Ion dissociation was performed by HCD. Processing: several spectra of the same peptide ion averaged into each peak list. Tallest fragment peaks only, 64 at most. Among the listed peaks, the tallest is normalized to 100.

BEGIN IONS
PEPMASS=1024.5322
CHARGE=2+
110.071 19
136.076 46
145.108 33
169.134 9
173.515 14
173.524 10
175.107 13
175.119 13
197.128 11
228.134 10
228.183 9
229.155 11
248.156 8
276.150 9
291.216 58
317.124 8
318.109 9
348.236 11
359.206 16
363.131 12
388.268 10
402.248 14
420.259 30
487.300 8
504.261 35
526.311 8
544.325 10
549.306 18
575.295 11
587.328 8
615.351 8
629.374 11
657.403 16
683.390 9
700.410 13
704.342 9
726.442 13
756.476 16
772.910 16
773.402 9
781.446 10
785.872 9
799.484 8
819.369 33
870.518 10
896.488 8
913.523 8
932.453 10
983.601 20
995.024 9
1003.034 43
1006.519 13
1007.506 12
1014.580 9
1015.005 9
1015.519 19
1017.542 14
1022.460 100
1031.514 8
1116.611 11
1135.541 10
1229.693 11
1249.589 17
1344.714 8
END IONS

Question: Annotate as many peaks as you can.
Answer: y1 at 291.216 | y2 at 420.259 | y8 at 1017.542 | y9 at 1116.611 | y10 at 1229.693 | y10^2 at 615.351 | y11 at 1344.714 | y13^2 at 772.910 | b1 at 276.150 | b3 at 504.261 | b4 at 575.295 | b5 at 704.342 | b6 at 819.369 | b7 at 932.453 | b8 at 1031.514 | y2-H2O at 402.248 | a1 at 248.156 | precursor-H2O^2 at 1015.519 | tag ion at 145.108 | y13^2 iso1 at 773.402

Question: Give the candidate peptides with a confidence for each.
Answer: [iTRAQ4plex]-MLDAEDIVGTARPDEK[iTRAQ4plex]
Estimated confidence: 99%

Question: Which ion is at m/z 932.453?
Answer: m/z 932.453, ion b7, the first 7 residues (MLDAEDI), charge 1+.

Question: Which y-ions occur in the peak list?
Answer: y1, y2, y8, y9, y10, y11 and y13.